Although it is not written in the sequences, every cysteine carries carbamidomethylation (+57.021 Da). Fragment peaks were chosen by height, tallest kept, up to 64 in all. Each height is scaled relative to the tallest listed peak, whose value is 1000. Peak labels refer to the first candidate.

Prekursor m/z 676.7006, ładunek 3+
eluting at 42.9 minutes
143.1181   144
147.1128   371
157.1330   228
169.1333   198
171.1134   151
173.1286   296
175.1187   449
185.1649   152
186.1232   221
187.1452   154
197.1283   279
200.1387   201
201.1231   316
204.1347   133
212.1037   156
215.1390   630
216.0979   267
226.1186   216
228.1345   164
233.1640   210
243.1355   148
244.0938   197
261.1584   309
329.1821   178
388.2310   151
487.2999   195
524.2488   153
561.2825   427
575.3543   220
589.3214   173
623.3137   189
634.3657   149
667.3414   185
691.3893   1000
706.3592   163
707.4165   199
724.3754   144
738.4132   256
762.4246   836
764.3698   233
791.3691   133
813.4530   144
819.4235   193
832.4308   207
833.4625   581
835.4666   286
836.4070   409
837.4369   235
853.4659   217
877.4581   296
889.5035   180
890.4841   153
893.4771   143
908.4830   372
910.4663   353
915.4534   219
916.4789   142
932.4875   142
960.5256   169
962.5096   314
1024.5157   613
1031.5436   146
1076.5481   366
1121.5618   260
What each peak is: 175.1187: y1, 215.1390: a2, 243.1355: b2, 388.2310: y3, 487.2999: y4, 589.3214: b11-H2O^2, 634.3657: y5, 667.3414: int. PVQVNE, 691.3893: y6, 707.4165: b7-H2O, 762.4246: y7, 833.4625: y8, 835.4666: b8-H2O, 893.4771: y17^2, 962.5096: y9, 1076.5481: y10
ID: EIGKTPVQVNEAAGFVVNR, probability 99%
Modifications: none
Elemental formula: C89H146N26O28
Theoretical neutral mass: 2027.0800 Da
Error: -0.0 ppm
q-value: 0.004
Measured neutral mass: 2027.080 Da
Order not shown by the fragments: E1-I2, G3-V9, V17-N18

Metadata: The proteins were cleaved with trypsin.